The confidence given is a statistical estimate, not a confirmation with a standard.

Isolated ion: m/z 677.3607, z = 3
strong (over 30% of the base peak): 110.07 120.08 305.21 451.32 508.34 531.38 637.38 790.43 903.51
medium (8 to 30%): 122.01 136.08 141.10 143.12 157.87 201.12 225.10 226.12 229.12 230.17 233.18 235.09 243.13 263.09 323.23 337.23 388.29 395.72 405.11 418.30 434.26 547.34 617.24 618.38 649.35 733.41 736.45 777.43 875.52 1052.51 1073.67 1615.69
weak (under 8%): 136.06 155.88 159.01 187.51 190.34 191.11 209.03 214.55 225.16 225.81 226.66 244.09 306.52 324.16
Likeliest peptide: [TMTpro]-EIADGLC[Methylthio]LEVEGK[TMTpro]
Reliability: 99%
Modified residues: a TMTpro tag on the N-terminus, methylthio (MMTS) blocking on C7 and a TMTpro tag on K13; Formula: C75[13C]14H150N16[15N]4O28S2; Monoisotopic mass: 2029.0721 Da; Mass error: -5.8 ppm; Explained intensity: 54%; Bonds covered: 11 of 12; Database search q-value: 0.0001; Source protein: Translationally-controlled tumor protein (TPT1, P13693); Residues: 22-34; Taxon: Homo sapiens
Annotation: 451.32 -> y1, 508.34 -> y2, 637.38 -> y3, 736.45 -> y4, 649.35 -> y9++, 434.26 -> b1, 547.34 -> b2, 618.38 -> b3, 733.41 -> b4, 790.43 -> b5, 903.51 -> b6, 1052.51 -> b7, 875.52 -> a6, 201.12 -> internal EV-CO, 229.12 -> internal EV, 235.09 -> internal LC[Methylthio]-CO, 243.13 -> internal LE, 244.09 -> internal ADG, 263.09 -> internal LC[Methylthio], 305.21 -> whole tag

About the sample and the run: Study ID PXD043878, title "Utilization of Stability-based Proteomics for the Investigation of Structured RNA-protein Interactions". The biological source of the sample is Homo sapiens. Experimental condition: strain: LNCaP; material: nuclear lysate. Cleavage enzyme: trypsin. The peptide ions were fragmented by HCD; the mass spectrometer was Orbitrap Exploris 480.